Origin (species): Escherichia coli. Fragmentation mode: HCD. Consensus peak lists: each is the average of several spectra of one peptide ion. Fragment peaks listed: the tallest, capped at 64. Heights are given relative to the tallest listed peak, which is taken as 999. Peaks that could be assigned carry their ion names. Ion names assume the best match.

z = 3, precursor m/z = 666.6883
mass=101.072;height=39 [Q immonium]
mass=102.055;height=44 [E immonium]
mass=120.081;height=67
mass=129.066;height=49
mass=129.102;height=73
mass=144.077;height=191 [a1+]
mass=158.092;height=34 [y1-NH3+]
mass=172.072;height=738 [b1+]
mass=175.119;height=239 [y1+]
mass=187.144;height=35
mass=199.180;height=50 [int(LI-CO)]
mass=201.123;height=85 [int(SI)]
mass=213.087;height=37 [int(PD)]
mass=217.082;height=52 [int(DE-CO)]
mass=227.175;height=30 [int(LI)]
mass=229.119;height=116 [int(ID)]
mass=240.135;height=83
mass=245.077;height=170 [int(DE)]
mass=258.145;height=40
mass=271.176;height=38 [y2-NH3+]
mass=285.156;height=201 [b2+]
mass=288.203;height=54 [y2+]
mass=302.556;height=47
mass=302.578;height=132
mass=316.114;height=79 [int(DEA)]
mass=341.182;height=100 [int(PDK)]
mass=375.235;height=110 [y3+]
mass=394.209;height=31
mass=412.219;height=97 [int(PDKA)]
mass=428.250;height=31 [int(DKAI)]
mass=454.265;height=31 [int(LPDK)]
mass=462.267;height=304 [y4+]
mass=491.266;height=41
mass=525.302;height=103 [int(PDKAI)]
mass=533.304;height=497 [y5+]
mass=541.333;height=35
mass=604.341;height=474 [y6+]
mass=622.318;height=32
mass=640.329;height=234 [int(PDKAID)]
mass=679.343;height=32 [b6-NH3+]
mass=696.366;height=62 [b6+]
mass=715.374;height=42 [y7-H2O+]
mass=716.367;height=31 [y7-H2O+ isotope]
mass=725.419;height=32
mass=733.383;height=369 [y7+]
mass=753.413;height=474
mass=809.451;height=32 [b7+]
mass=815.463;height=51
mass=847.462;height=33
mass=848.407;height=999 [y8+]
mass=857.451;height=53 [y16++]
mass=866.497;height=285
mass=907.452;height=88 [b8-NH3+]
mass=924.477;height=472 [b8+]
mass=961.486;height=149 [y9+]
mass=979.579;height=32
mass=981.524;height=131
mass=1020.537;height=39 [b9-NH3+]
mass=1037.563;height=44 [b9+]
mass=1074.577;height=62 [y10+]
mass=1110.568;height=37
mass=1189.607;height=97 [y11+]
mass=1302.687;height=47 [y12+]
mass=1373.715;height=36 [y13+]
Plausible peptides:
1) [+43.0058]-QLPDKAIDLIDEAASSIR (prob. 99%)
Modifications: carbamylation on the N-terminus | Elemental formula: C85H144N24O31 | Bonds covered: 15 of 17 | Stretches of unproven order: P3-K5